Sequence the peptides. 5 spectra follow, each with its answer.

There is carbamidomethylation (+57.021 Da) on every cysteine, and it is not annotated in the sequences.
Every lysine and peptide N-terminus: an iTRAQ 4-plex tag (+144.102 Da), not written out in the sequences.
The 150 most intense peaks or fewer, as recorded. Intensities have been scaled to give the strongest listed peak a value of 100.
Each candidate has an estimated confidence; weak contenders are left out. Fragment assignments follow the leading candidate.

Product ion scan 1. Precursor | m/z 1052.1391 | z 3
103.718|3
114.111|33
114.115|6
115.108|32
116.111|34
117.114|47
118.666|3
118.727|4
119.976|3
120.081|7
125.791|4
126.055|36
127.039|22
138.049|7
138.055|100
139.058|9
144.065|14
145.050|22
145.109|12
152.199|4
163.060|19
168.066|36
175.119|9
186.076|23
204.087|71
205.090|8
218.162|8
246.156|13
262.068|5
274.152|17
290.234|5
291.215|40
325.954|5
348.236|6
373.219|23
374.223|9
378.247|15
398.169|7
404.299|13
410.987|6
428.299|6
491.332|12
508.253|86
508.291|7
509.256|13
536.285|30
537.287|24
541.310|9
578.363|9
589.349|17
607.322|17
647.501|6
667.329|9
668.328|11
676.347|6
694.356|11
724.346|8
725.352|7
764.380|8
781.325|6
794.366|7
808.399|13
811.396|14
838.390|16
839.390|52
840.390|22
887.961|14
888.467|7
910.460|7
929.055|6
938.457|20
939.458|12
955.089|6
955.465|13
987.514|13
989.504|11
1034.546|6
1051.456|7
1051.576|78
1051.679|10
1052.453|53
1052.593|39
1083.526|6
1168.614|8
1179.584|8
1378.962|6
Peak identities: 114.111 is tag reporter, 114.115 is tag reporter, 115.108 is tag reporter, 116.111 is tag reporter, 117.114 is tag reporter, 120.081 is F immonium, 138.055 is ox HexNAc fragment, 139.058 is ox HexNAc fragment 13C, 144.065 is ox HexNAc fragment, 145.109 is cleaved tag, 168.066 is ox HexNAc-2H2O, 186.076 is ox HexNAc-H2O, 204.087 is ox HexNAc, 205.090 is ox HexNAc 13C, 218.162 is a1, 246.156 is b1, 291.215 is y1, 404.299 is y2, 491.332 is y3, 508.253 is b3, 509.256 is b3 13C, 578.363 is y4, 607.322 is b4, 676.347 is b5-H2O, 694.356 is b5, 808.399 is b6, 887.961 is Y0++, 888.467 is Y0++ 13C, 955.465 is b7, 989.504 is Y1++, 1083.526 is b8, 1168.614 is y9
Peptide: TFDVSNFQN(+1378.48)SSIK picked at isotope +1
Certainty: 90%

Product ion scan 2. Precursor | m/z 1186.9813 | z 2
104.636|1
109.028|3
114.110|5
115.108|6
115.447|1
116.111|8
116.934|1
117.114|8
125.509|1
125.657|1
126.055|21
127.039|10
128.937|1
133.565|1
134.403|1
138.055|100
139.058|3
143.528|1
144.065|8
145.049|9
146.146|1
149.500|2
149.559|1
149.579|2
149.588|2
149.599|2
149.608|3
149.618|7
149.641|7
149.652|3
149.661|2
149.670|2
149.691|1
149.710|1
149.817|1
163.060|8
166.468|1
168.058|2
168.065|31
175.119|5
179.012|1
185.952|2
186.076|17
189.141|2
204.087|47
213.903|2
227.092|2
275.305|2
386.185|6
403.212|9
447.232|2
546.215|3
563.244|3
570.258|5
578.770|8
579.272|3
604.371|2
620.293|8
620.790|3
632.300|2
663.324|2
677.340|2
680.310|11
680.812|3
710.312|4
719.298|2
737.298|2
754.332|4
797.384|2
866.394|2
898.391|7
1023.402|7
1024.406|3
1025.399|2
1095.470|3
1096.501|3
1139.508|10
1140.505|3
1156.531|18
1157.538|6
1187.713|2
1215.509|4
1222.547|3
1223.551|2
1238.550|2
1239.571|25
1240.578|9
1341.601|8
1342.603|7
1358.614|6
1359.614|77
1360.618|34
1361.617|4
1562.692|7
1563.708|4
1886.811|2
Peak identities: 114.110 is tag reporter, 115.108 is tag reporter, 116.111 is tag reporter, 117.114 is tag reporter, 138.055 is ox HexNAc fragment, 139.058 is ox HexNAc fragment 13C, 144.065 is ox HexNAc fragment, 168.065 is ox HexNAc-2H2O, 175.119 is y1, 186.076 is ox HexNAc-H2O, 204.087 is ox HexNAc, 386.185 is y3-NH3, 403.212 is y3, 447.232 is b3, 546.215 is y4-NH3, 563.244 is y4, 578.770 is Y0++, 579.272 is Y0++ 13C, 680.310 is Y1++, 680.812 is Y1++ 13C, 710.312 is y5, 737.298 is b5-NH3, 754.332 is b5, 898.391 is y7, 1156.531 is Y0, 1157.538 is Y0 13C, 1359.614 is Y1, 1360.618 is Y1 13C, 1361.617 is Y1 13C2, 1562.692 is Y2, 1563.708 is Y2 13C, 1886.811 is Y4
Peptide: N(+1216.42)STFCPMR
Certainty: 90%

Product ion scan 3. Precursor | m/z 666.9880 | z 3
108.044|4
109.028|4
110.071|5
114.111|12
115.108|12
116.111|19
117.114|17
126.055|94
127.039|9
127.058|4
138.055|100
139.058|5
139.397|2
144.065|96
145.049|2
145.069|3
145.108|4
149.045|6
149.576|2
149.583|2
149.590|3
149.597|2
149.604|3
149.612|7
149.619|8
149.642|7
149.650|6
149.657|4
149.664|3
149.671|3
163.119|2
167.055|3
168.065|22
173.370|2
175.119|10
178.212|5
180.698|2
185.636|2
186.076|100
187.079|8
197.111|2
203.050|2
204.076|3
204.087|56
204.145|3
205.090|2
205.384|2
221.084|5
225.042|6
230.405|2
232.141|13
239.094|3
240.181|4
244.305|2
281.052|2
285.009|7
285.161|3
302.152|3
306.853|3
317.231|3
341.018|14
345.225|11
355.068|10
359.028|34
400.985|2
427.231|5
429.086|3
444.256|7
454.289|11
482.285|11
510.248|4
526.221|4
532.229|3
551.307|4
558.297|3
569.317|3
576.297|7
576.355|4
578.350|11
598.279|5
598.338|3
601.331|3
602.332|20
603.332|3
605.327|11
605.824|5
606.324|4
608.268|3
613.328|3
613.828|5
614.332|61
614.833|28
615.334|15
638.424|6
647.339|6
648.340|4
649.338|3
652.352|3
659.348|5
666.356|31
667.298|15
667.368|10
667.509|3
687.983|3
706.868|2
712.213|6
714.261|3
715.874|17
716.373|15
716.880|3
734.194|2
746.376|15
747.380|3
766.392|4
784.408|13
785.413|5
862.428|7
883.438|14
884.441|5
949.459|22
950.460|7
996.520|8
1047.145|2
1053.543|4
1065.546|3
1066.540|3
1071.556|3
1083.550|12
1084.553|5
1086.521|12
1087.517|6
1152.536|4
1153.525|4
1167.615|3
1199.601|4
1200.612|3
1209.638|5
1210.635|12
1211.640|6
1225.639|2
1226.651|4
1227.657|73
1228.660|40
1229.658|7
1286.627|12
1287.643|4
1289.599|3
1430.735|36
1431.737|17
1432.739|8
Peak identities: 110.071 is H immonium, 114.111 is tag reporter, 115.108 is tag reporter, 116.111 is tag reporter, 117.114 is tag reporter, 138.055 is ox HexNAc fragment, 139.058 is ox HexNAc fragment 13C, 144.065 is ox HexNAc fragment, 145.069 is ox HexNAc fragment 13C, 145.108 is cleaved tag, 168.065 is ox HexNAc-2H2O, 175.119 is y1, 186.076 is ox HexNAc-H2O, 187.079 is ox HexNAc-H2O 13C, 204.087 is ox HexNAc, 204.145 is a1, 205.090 is ox HexNAc 13C, 232.141 is b1, 285.161 is b4++, 317.231 is a2, 345.225 is b2, 427.231 is y4-NH3, 444.256 is y4, 454.289 is a3, 482.285 is b3, 551.307 is b4-H2O, 558.297 is y5, 569.317 is b4, 614.332 is Y0++, 614.833 is Y0++ 13C, 615.334 is Y0++ 13C2, 652.352 is b5-H2O, 659.348 is y6, 715.874 is Y1++, 716.373 is Y1++ 13C, 716.880 is Y1++ 13C2, 746.376 is y7, 747.380 is y7 13C, 766.392 is b6-H2O, 784.408 is b6, 785.413 is b6 13C, 883.438 is y8, 884.441 is y8 13C, 996.520 is y9, 1053.543 is b9, 1227.657 is Y0, 1228.660 is Y0 13C, 1229.658 is Y0 13C2, 1430.735 is Y1, 1431.737 is Y1 13C, 1432.739 is Y1 13C2
Peptide: SLHSTNPTAR + O-linked sugar of composition HexNAc3Hex1 (+771.291 Da) (site open)
Certainty: 90%

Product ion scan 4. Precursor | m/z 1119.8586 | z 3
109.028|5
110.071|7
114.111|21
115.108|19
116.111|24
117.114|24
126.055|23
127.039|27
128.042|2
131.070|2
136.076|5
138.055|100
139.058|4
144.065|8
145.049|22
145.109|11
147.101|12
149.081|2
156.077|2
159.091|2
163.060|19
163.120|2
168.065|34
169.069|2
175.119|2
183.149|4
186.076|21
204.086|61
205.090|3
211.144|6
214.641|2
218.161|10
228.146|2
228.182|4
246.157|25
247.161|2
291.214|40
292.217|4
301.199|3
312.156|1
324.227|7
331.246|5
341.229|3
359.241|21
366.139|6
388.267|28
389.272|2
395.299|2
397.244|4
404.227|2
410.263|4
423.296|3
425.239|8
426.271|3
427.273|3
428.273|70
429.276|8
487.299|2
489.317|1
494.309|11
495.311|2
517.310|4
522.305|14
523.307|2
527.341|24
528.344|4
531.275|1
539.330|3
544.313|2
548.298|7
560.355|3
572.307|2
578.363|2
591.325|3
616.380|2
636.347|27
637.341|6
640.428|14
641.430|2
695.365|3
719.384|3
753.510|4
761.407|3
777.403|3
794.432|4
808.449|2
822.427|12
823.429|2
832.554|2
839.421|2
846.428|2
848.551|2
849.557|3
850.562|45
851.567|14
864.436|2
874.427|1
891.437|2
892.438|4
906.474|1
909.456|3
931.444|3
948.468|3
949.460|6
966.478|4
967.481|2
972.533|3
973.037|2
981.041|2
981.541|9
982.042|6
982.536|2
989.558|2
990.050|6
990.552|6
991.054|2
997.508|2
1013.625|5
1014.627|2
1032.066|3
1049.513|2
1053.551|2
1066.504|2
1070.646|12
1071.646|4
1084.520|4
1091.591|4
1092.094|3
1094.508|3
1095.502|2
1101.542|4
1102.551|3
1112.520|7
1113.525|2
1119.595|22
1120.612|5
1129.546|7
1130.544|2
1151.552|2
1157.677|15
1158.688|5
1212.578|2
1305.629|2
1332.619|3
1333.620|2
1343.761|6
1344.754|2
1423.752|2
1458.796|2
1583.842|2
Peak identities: 110.071 is H immonium, 114.111 is tag reporter, 115.108 is tag reporter, 116.111 is tag reporter, 117.114 is tag reporter, 136.076 is Y immonium, 138.055 is ox HexNAc fragment, 139.058 is ox HexNAc fragment 13C, 144.065 is ox HexNAc fragment, 145.109 is cleaved tag, 159.091 is W immonium, 168.065 is ox HexNAc-2H2O, 169.069 is ox HexNAc-2H2O 13C, 183.149 is int PL-CO, 186.076 is ox HexNAc-H2O, 204.086 is ox HexNAc, 205.090 is ox HexNAc 13C, 211.144 is int PL, 214.641 is y2++, 218.161 is a1, 246.157 is b1, 247.161 is b1 13C, 291.214 is y1, 292.217 is y1 13C, 324.227 is int PLL, 331.246 is a2, 341.229 is b2-H2O, 359.241 is b2, 366.139 is ox HexHexNAc, 410.263 is y2-H2O, 423.296 is int PLLV, 428.273 is y2, 429.276 is y2 13C, 494.309 is a3, 495.311 is a3 13C, 522.305 is b3, 523.307 is b3 13C, 527.341 is y3, 528.344 is y3 13C, 560.355 is int PLLVH, 636.347 is b4, 640.428 is y4, 641.430 is y4 13C, 753.510 is y5, 794.432 is a5, 822.427 is b5, 823.429 is b5 13C, 850.562 is y6, 851.567 is y6 13C, 892.438 is b6-NH3, 909.456 is b6, 948.468 is b7-H2O, 949.460 is b7-NH3, 966.478 is b7, 967.481 is b7 13C, 990.050 is Y0++, 990.552 is Y0++ 13C, 991.054 is Y0++ 13C2, 1013.625 is y7, 1014.627 is y7 13C, 1070.646 is y8, 1071.646 is y8 13C, 1091.591 is Y1++, 1092.094 is Y1++ 13C, 1101.542 is a8, 1102.551 is a8 13C, 1112.520 is b8-NH3, 1113.525 is b8-NH3 13C, 1129.546 is b8, 1130.544 is b8 13C, 1157.677 is y9, 1158.688 is y9 13C, 1343.761 is y10, 1344.754 is y10 13C
Peptide: TIYN(+1378.48)WSGYPLLVHK
Certainty: 90%

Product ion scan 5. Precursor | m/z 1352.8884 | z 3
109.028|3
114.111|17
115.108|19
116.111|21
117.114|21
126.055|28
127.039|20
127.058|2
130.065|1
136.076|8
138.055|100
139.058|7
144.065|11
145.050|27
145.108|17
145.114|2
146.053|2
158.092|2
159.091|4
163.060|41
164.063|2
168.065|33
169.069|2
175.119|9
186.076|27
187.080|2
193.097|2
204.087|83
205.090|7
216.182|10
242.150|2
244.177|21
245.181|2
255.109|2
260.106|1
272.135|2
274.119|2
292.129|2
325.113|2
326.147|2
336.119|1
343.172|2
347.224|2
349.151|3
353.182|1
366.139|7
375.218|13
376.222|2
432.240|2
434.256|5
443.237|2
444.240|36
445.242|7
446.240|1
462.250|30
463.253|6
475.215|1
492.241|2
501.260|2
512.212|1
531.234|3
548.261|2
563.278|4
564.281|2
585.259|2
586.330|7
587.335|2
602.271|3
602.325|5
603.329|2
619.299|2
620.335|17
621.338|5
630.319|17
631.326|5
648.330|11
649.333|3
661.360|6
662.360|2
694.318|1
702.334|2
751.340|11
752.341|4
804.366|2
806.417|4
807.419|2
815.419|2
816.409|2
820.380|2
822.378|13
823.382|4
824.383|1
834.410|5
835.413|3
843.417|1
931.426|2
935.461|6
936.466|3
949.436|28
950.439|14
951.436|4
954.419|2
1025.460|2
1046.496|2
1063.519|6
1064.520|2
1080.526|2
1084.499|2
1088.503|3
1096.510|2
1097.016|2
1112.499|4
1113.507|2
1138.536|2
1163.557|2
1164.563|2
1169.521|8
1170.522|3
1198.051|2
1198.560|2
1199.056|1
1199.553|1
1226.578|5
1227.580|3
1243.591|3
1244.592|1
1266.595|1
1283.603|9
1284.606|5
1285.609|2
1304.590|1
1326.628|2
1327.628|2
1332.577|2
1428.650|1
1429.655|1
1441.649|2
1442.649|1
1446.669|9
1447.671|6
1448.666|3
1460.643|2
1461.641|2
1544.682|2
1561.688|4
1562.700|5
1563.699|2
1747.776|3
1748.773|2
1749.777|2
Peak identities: 114.111 is tag reporter, 115.108 is tag reporter, 116.111 is tag reporter, 117.114 is tag reporter, 136.076 is Y immonium, 138.055 is ox HexNAc fragment, 139.058 is ox HexNAc fragment 13C, 144.065 is ox HexNAc fragment, 145.108 is cleaved tag, 158.092 is y1-NH3, 159.091 is W immonium, 168.065 is ox HexNAc-2H2O, 169.069 is ox HexNAc-2H2O 13C, 175.119 is y1, 186.076 is ox HexNAc-H2O, 187.080 is ox HexNAc-H2O 13C, 204.087 is ox HexNAc, 205.090 is ox HexNAc 13C, 216.182 is a1, 242.150 is int QI, 244.177 is b1, 245.181 is b1 13C, 260.106 is int AGM, 272.135 is y2-NH3, 274.119 is int SW, 292.129 is int YQ, 336.119 is int DYG, 343.172 is y3-NH3, 347.224 is a2, 349.151 is int GYQ, 366.139 is ox HexHexNAc, 375.218 is b2, 376.222 is b2 13C, 434.256 is a3, 444.240 is b3-H2O, 445.242 is b3-H2O 13C, 462.250 is b3, 463.253 is b3 13C, 512.212 is int YGYQ, 531.234 is y5-NH3, 548.261 is y5, 602.271 is y6-NH3, 619.299 is y6, 620.335 is a4, 621.338 is a4 13C, 630.319 is b4-H2O, 631.326 is b4-H2O 13C, 648.330 is b4, 649.333 is b4 13C, 806.417 is a5, 807.419 is a5 13C, 834.410 is b5, 835.413 is b5 13C, 843.417 is y8-NH3, 931.426 is b6-H2O, 949.436 is b6, 950.439 is b6 13C, 951.436 is b6 13C2, 1080.526 is y10, 1084.499 is a7, 1096.510 is Y0++, 1097.016 is Y0++ 13C, 1112.499 is b7, 1113.507 is b7 13C, 1169.521 is b8, 1170.522 is b8 13C, 1198.051 is Y1++, 1198.560 is Y1++ 13C, 1199.056 is Y1++ 13C2, 1199.553 is Y1++ 13C3, 1243.591 is y11, 1244.592 is y11 13C, 1304.590 is a9, 1332.577 is b9, 1460.643 is b10, 1461.641 is Y4++, 1544.682 is y13
Peptide: VMSWWDYGYQIAGMAN(+1864.63)R
Certainty: 90%

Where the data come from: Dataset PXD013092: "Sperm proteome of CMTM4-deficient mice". Organism: Mus musculus. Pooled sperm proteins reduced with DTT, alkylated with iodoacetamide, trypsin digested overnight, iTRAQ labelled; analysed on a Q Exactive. Conditions of this sample: material: sperm; itraq mix: Cmtm4 knockout and wild type. Enzyme: trypsin. The measurements were made on Q Exactive.